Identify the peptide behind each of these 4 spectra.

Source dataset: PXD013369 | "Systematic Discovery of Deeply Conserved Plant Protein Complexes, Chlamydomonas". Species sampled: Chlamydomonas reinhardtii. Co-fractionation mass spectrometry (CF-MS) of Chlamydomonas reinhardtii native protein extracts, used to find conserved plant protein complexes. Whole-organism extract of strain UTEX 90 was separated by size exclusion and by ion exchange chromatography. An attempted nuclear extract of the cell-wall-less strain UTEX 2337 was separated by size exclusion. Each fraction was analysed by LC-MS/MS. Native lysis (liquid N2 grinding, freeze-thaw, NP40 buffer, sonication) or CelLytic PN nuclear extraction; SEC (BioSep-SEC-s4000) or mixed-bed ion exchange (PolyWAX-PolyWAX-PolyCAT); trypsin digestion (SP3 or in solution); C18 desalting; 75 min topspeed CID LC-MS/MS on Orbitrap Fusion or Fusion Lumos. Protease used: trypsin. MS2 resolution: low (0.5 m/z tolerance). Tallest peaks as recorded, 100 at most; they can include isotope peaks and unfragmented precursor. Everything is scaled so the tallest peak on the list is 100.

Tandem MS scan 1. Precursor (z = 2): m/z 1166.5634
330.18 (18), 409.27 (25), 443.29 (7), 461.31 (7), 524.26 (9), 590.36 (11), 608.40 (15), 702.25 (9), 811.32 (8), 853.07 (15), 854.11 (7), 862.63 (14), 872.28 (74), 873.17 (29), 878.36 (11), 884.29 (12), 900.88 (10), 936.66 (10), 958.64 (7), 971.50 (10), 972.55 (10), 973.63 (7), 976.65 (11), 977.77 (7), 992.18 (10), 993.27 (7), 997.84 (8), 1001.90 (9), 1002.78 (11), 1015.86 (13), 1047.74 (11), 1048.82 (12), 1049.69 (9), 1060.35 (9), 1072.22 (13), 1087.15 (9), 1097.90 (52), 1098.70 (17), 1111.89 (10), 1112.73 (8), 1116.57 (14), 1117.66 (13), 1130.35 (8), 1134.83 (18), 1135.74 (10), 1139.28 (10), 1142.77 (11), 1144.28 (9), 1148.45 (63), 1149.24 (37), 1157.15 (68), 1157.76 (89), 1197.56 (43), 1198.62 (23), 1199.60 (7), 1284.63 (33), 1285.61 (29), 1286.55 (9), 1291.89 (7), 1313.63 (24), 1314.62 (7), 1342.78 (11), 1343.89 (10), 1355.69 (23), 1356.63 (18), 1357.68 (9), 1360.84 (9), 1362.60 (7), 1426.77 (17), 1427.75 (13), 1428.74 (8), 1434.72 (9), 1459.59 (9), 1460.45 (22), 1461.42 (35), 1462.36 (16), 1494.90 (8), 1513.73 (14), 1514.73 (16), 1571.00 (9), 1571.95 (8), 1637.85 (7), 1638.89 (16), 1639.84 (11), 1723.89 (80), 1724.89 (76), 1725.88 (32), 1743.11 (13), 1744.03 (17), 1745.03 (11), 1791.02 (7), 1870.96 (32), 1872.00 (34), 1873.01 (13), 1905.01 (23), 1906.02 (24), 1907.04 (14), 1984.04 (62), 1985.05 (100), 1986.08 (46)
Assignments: 409.27 = y3, 443.29 = b4-H2O, 461.31 = b4, 524.26 = y4, 590.36 = b5-H2O or y10-H2O^2, 608.40 = b5, 811.32 = y7, 862.63 = y16^2, 958.64 = b9-H2O, 971.50 = y8, 976.65 = b9, 977.77 = b9 isotope, 997.84 = b19^2, 1047.74 = b10, 1097.90 = y20^2, 1134.83 = b11, 1135.74 = b11 isotope, 1157.15 = prec-H2O^2, 1197.56 = y10, 1198.62 = y10 isotope, 1284.63 = y11, 1285.61 = y11 isotope, 1342.78 = b13-H2O, 1343.89 = b13-H2O isotope, 1355.69 = y12, 1356.63 = y12 isotope, 1360.84 = b13, 1426.77 = y13, 1427.75 = y13 isotope, 1513.73 = y14, 1723.89 = y16, 1724.89 = y16 isotope, 1791.02 = b17-NH3, 1870.96 = y17, 1872.00 = y17 isotope, 1905.01 = b18-H2O, 1906.02 = b18-H2O isotope, 1984.04 = y18
Possible peptides: {"HPLIFPLSAASPEC(cam)SAEDAYR with an M+1 precursor": "high"}
Formula: C103H155N27O33S
Calculated mass: 2330.1001 Da
Source protein: Uncharacterized protein (CHLRE_06g251400v5, A8HYN3)
Order not shown by the fragments: P2-L3, P6-L7, P12-E13, S15-E17, Y20-R21

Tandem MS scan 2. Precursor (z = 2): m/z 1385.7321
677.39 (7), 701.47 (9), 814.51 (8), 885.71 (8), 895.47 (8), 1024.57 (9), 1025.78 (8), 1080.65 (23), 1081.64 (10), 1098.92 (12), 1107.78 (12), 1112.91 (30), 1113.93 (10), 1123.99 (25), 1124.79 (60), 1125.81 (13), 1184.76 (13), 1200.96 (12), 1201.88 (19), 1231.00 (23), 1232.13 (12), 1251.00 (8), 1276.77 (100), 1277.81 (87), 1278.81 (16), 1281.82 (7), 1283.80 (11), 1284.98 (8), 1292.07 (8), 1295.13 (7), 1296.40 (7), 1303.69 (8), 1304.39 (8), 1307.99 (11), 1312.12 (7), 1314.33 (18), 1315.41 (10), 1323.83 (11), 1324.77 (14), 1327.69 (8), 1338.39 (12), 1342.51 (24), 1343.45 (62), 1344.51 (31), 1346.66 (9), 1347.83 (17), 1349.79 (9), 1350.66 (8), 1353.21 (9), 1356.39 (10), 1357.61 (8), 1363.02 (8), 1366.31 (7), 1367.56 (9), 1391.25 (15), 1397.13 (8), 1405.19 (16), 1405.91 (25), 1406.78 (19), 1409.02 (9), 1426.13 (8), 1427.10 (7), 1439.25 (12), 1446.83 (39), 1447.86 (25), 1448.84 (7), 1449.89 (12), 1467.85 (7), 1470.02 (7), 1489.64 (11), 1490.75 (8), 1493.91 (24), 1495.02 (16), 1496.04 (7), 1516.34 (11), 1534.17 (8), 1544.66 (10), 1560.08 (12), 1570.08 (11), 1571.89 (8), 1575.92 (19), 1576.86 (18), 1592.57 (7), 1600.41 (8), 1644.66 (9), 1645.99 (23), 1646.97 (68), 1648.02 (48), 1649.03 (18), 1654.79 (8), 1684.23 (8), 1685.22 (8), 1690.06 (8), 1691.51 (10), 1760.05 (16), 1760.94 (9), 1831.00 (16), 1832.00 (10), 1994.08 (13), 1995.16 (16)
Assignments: 677.39 = b7, 895.47 = y8, 1080.65 = y10, 1081.64 = y10 isotope, 1231.00 = y24^2, 1276.77 = y12, 1277.81 = y12 isotope, 1323.83 = b13, 1446.83 = y14, 1447.86 = y14 isotope, 1493.91 = b15, 1495.02 = b15 isotope, 1575.92 = y15, 1576.86 = y15 isotope, 1646.97 = y16, 1648.02 = y16 isotope, 1690.06 = b17, 1760.05 = y17, 1760.94 = y17 isotope, 1831.00 = y18, 1832.00 = y18 isotope, 1994.08 = y19, 1995.16 = y19 isotope
Possible peptides: {"VPIPAAQVYAIAEGLPVGQAATQYEGR with an M+1 precursor": "fairly high"}
Formula: C125H197N33O38
Calculated mass: 2768.4497 Da
Source protein: 6-phosphogluconolactonase (CHLRE_01g034400v5, A0A2K3E6Y0)
Order not shown by the fragments: V1-I3, P4-Q7, G14-L15, P16-V17, G18-Q19, A20-R27

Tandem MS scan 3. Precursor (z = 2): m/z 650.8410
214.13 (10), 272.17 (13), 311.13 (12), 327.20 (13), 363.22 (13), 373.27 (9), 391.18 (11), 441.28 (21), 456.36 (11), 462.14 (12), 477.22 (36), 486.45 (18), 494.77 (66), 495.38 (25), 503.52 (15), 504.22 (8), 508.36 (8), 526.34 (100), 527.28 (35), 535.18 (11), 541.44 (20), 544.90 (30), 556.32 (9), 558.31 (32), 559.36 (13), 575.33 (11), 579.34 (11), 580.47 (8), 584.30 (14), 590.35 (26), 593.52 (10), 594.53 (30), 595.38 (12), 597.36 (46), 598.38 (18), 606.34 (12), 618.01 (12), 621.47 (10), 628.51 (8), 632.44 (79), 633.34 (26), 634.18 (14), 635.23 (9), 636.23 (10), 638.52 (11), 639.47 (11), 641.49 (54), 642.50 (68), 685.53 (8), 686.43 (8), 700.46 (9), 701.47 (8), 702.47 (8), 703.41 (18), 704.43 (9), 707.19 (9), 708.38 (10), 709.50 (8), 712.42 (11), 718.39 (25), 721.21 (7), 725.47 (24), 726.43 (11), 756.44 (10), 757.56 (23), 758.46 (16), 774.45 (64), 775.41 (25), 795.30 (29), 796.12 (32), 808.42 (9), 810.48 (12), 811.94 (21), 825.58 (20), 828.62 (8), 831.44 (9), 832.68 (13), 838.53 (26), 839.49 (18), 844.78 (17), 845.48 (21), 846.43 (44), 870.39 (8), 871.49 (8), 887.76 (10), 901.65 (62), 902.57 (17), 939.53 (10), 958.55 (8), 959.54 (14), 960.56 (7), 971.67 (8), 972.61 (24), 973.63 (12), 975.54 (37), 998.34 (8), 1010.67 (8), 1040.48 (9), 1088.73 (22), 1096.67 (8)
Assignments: 214.13 = b3-H2O, 363.22 = b4, 462.14 = b5, 508.36 = y6-H2O, 526.34 = y6, 527.28 = y6 isotope, 575.33 = b6, 597.36 = y7, 598.38 = y7 isotope, 641.49 = prec-H2O^2, 703.41 = b7, 704.43 = b7 isotope, 708.38 = y8-NH3, 725.47 = y8, 726.43 = y8 isotope, 756.44 = b8-H2O, 774.45 = b8, 775.41 = b8 isotope, 838.53 = y9, 839.49 = y9 isotope, 871.49 = b9, 1096.67 = b12
Possible peptides: {"SSGMVLQAPPGAGK with an M+1 precursor": "high"}
Formula: C55H94N16O18S
Calculated mass: 1298.6653 Da
Source protein: ATP-dependent helicase HrpB (CHLRE_01g024251v5, A0A2K3E6A8)
Order not shown by the fragments: S1-M4, P10-A12, G13-K14

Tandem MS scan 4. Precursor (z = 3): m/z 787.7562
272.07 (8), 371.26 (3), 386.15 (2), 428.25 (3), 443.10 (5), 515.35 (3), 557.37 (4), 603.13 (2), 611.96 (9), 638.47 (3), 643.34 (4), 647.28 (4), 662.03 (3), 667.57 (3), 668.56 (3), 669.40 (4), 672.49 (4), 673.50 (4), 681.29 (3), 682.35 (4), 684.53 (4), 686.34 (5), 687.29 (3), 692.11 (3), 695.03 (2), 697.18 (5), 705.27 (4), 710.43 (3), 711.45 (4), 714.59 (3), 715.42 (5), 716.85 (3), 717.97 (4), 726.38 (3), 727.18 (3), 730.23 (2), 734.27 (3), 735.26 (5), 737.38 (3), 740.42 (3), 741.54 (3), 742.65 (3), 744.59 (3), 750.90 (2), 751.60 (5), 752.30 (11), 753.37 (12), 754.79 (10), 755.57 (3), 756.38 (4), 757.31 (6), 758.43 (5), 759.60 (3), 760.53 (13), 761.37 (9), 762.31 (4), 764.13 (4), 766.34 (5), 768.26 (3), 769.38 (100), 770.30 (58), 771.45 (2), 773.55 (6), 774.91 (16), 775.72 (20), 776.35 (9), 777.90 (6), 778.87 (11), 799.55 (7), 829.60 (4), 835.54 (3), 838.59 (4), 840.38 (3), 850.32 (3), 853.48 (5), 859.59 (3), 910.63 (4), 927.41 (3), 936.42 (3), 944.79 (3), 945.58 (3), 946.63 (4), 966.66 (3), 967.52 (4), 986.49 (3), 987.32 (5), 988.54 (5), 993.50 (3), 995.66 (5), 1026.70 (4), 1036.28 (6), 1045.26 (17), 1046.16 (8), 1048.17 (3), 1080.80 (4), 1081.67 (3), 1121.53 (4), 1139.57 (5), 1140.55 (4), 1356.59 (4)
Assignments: 386.15 = y4, 557.37 = y6, 611.96 = y12^2, 686.34 = y7, 740.42 = b8, 754.79 = y16^2, 799.55 = y8, 853.48 = b9, 927.41 = y9, 1139.57 = b13, 1140.55 = b13 isotope
Possible peptides: {"N(deam)GALLAQALGTGAPVVQLENGPGGR": "fairly high"}
Formula: C101H169N31O34
Calculated mass: 2360.2448 Da
Source protein: Uncharacterized protein (CHLRE_14g614950v5, A0A2K3CXL0)
Order not shown by the fragments: N1-A8, G10-A13, P14-V16, N20-G21, P22-R25